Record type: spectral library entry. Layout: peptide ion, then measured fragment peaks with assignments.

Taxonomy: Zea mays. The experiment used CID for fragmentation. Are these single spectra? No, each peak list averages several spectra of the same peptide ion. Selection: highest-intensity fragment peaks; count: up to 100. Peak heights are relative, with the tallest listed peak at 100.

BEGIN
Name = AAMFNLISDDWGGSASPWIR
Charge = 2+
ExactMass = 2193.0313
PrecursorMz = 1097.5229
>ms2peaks
259.042 : 10
262.159 : 8
274.112 : 9 "b3"
350.150 : 9 "int(AMF)"
352.077 : 8
377.205 : 10
387.155 : 6
421.182 : 21 "b4"
425.155 : 9
431.221 : 7
434.194 : 7
478.158 : 6
489.277 : 7
490.211 : 9
518.196 : 13 "b5-NH3"
519.219 : 11
529.300 : 6
535.230 : 10 "b5"
550.273 : 9 "y10-NH3(2+)"
571.326 : 100 "y4"
573.344 : 10
575.219 : 17
620.320 : 10 "a6"
621.311 : 7
628.322 : 13
630.343 : 10
631.278 : 7 "b6-NH3"
632.298 : 6
645.326 : 11
648.311 : 48 "b6"
649.305 : 24 "b6 13C"
652.337 : 9
658.360 : 30 "y5"
673.344 : 10
676.273 : 10
676.320 : 35
683.252 : 16
688.288 : 10
720.327 : 8
729.386 : 12 "y6"
733.394 : 14 "a7"
736.285 : 6
744.363 : 41 "b7-NH3"
756.454 : 11
761.389 : 51 "b7"
763.401 : 22
766.381 : 7
773.267 : 7
774.333 : 7
775.408 : 18
791.350 : 7
812.459 : 7
816.426 : 20 "y7"
821.388 : 10 "y15-H2O(2+)"
831.394 : 11 "b8-NH3"
832.375 : 7
846.469 : 7
850.425 : 12
859.530 : 7
873.453 : 13 "y8"
874.438 : 10
880.507 : 7
886.003 : 6
889.399 : 7
910.462 : 7
918.351 : 7
926.095 : 8
930.476 : 34 "y9"
931.380 : 9
946.393 : 9
950.465 : 6
961.954 : 9
962.468 : 8
963.449 : 14 "b9"
965.449 : 12
974.871 : 7
1004.474 : 12
1016.985 : 9
1047.090 : 8
1073.045 : 9
1079.486 : 11
1083.011 : 7
1084.025 : 16
1086.529 : 6
1089.007 : 25 "precursor-NH3(2+)"
1089.992 : 12
1090.544 : 13
1092.340 : 11
1116.552 : 19 "y10"
1131.404 : 7
1232.577 : 9
1264.557 : 8 "b11"
1273.663 : 9
1274.694 : 7
1311.486 : 7
1365.652 : 8
1433.651 : 20 "y13"
1436.649 : 7
1453.850 : 9
1546.722 : 16 "y14"
END
ID confidence: almost certain, 99%

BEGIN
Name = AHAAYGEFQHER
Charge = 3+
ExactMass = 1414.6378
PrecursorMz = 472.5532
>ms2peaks
209.100 : 7 "b2"
235.101 : 5
239.116 : 8
280.133 : 15 "b3"
286.140 : 8 "b6(2+)"
351.174 : 5 "b4"
374.205 : 6
381.148 : 8
382.131 : 5
382.164 : 5
395.170 : 5 "int(QHE)"
403.140 : 5
410.180 : 9
414.693 : 5 "y6-NH3(2+)"
423.202 : 7 "y6(2+)"
424.193 : 13 "b8(2+)"
438.170 : 15
439.156 : 5
441.217 : 37 "y3"
442.213 : 5 "y3 13C"
443.200 : 4 "y7-NH3(2+)"
449.204 : 6
452.711 : 24
475.258 : 27
476.254 : 9
493.199 : 5
507.227 : 6
509.236 : 8
510.240 : 9
514.236 : 8 "b5"
515.721 : 9
516.212 : 4
517.236 : 10
524.729 : 7 "y8-NH3(2+)"
533.231 : 11 "y8(2+)"
535.219 : 7
544.277 : 8
552.249 : 7 "y4-NH3"
553.245 : 9 "b6-H2O"
568.756 : 11 "y9(2+)"
569.267 : 29 "y4"
571.253 : 10 "b6"
573.243 : 11
574.257 : 5
574.755 : 5
579.258 : 5
579.738 : 5
580.257 : 8
586.294 : 12
587.284 : 5
593.759 : 5
594.253 : 15
601.228 : 6
602.765 : 100
604.300 : 48
605.312 : 8
608.244 : 6
617.357 : 6
629.276 : 5
630.270 : 6
643.792 : 9
644.309 : 5
652.297 : 67
672.306 : 9 "a7"
684.284 : 8
700.293 : 26 "b7"
714.251 : 4
714.328 : 6
716.339 : 41 "y5"
717.355 : 5
730.274 : 8
731.314 : 5
748.335 : 6
750.320 : 6
750.332 : 9
758.329 : 11
767.358 : 86
770.391 : 5
776.323 : 6
777.338 : 6
784.358 : 7
815.426 : 4
829.337 : 6 "b8-H2O"
845.383 : 6 "y6"
846.372 : 6 "y6 13C"
847.361 : 6 "b8"
884.379 : 11 "y7-H2O"
885.368 : 16 "y7-NH3"
902.350 : 9
902.402 : 41 "y7"
905.422 : 21
914.388 : 5
933.381 : 6
1029.435 : 5
1030.434 : 8
1034.456 : 8
1065.473 : 5 "y8"
1066.457 : 5
1067.475 : 5
1129.453 : 5
END
ID confidence: almost certain, 99%

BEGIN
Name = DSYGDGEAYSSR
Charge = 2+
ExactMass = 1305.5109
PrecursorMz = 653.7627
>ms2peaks
336.111 : 7 "int(YGD)"
348.112 : 14 "b3-H2O"
349.177 : 12 "y3"
423.142 : 8 "b4"
512.235 : 20 "y4"
538.167 : 6 "b5"
546.737 : 25
552.722 : 13 "y10(2+)"
583.273 : 38 "y5"
604.803 : 24
644.745 : 5 "precursor-H2O(2+)"
679.315 : 7
706.223 : 4 "b7-H2O"
712.313 : 18 "y6"
724.229 : 5 "b7"
769.335 : 54 "y7"
808.355 : 8
834.391 : 10
835.393 : 11
884.362 : 40 "y8"
906.430 : 6
923.371 : 8 "y9-H2O"
941.382 : 100 "y9"
992.474 : 7
1063.510 : 7
1104.449 : 10 "y10"
END
ID confidence: almost certain, 99%

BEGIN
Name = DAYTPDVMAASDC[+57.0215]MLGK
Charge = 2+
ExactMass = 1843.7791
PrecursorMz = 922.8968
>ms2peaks
350.128 : 48 "b3"
433.168 : 15 "b4-H2O"
451.176 : 93 "b4"
608.282 : 20 "y5"
697.799 : 100 "y13(2+)"
744.309 : 13 "b7-H2O"
748.323 : 48 "y14(2+)"
762.323 : 33 "b7"
810.339 : 30 "y7"
830.355 : 8
881.374 : 40 "y8"
893.359 : 13 "b8"
913.882 : 27 "precursor-H2O(2+)"
925.427 : 25
952.412 : 42 "y9"
1076.552 : 11
1083.450 : 44 "y10"
1136.618 : 16
1182.523 : 9 "y11"
1394.595 : 39 "y13"
END
ID confidence: almost certain, 99%

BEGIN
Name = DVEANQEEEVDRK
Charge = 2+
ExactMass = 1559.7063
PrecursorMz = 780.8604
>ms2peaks
201.087 : 65
208.094 : 27
303.215 : 42 "y2"
316.124 : 30
344.138 : 34 "b3"
344.165 : 8
374.205 : 42
474.178 : 37
528.756 : 27
548.247 : 29
555.760 : 31
571.257 : 23
573.239 : 16
573.764 : 41 "y9(2+)"
578.273 : 9
580.252 : 36
601.233 : 33
605.306 : 43
609.338 : 39
609.789 : 47
617.673 : 20
618.257 : 26
629.245 : 40
630.247 : 100
647.362 : 26
672.763 : 26
674.296 : 68
676.824 : 53
685.727 : 28
693.275 : 48
701.767 : 30
702.268 : 37
705.780 : 43
723.833 : 40
724.343 : 46
728.821 : 33
729.332 : 33
730.807 : 35
731.808 : 73
734.235 : 26
734.278 : 26
740.293 : 26
750.298 : 27
752.287 : 42
762.290 : 21
762.747 : 53
765.329 : 20
767.041 : 6
767.557 : 14
768.363 : 41
771.289 : 30
771.850 : 49 "precursor-H2O(2+)"
772.841 : 39
774.259 : 25
775.378 : 56 "y6"
776.288 : 32
778.954 : 35
782.640 : 14
783.209 : 13
783.380 : 12
787.192 : 19
787.314 : 47
797.259 : 21
799.640 : 18
801.362 : 20
830.305 : 22
860.321 : 27
904.419 : 42 "y7"
905.437 : 12 "y7 13C"
907.446 : 34
911.285 : 25
914.403 : 22
915.305 : 21
923.279 : 33
928.333 : 31
945.340 : 14
950.222 : 18
951.131 : 31
983.401 : 34
1011.408 : 14
1016.385 : 81
1028.382 : 29
1032.466 : 48 "y8"
1034.487 : 12
1036.366 : 13
1047.942 : 30
1070.498 : 10
1143.434 : 25 "b10"
1146.532 : 63 "y9"
1147.516 : 34
1157.465 : 32
1200.480 : 23 "y10-NH3"
1201.443 : 13
1201.536 : 16
1202.460 : 24
1217.571 : 46 "y10"
1238.533 : 19
1241.394 : 28
1332.611 : 14
1346.596 : 42 "y11"
END
ID confidence: almost certain, 99%